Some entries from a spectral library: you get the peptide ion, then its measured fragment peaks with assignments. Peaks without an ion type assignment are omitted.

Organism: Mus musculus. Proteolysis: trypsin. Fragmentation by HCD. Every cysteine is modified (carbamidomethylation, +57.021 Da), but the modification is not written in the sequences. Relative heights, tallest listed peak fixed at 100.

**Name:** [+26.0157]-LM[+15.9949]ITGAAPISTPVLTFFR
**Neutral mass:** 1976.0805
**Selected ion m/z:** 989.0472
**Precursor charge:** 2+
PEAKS
    (175.119;19) <y1>
    (211.144;10) <PI internal>
    (259.147;20) <a2>
    (269.131;9) <b2-H2O>
    (287.142;41) <b2>
    (400.226;18) <b3>
    (540.283;20) <b5-H2O>
    (558.296;12) <b5>
    (629.336;23) <b6>
    (879.508;11) <y7>
    (980.527;10) <precursor-NH3^2>
    (1067.591;16) <y9>
    (1277.729;100) <y11>
    (1348.774;21) <y12>
    (1476.820;13) <y14>
    (1577.870;9) <y15>
    (1578.872;10) <y15 isotope>
How sure: 0.90